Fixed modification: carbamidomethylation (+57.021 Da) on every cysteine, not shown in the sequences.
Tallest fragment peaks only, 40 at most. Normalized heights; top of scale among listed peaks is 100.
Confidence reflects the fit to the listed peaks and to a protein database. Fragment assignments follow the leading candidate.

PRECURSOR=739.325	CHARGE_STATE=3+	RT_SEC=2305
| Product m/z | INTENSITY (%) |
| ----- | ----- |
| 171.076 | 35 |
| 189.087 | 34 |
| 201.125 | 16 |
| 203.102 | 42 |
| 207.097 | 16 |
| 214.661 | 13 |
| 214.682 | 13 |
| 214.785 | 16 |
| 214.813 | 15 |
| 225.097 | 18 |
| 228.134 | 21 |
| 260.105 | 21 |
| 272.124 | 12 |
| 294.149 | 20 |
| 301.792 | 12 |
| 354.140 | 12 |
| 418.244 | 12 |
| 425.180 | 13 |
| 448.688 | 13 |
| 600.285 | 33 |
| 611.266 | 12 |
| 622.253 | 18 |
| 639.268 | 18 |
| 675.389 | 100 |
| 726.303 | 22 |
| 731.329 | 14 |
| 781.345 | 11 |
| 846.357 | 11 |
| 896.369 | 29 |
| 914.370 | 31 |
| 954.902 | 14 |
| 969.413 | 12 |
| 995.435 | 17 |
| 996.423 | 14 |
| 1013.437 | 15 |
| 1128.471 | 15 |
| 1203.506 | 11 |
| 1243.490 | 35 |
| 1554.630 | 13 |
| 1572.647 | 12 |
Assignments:
y2: 207.097
y7: 731.329
y11: 1203.506
b2: 260.105
b5: 639.268
b6: 726.303
b8: 914.370
b9: 1013.437
b10: 1128.471
b11: 1243.490
b11^2+: 622.253
b14: 1572.647
b17^2+: 954.902
y2-H2O: 189.087
b8-H2O: 896.369
b8-H2O^2+: 448.688
b9-H2O: 995.435
b9-NH3: 996.423
b14-H2O: 1554.630
b15-H2O^2+: 846.357
a5: 611.266
int HS: 225.097
int ESH: 354.140
Putative peptide: VCNQHSSTVDDIESHAQTST [very strong]
Modifications: only the fixed ones
Theoretical neutral mass: 2214.9448 Da
Intensity explained: 51%
Protein: Isoform 2 of Cytoplasmic phosphatidylinositol transfer protein 1 (Pitpnc1, Q8K4R4-2)
Residues: 249-268
Observed mass: 2214.953 Da

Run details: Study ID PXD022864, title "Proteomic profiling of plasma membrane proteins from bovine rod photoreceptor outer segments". The study's record names Bos taurus and Mus musculus. The sample: material: retina serial section; section number: 2. Proteins were proteolysed with trypsin. The instrument in this experiment was Q Exactive HF; ions were fragmented by HCD.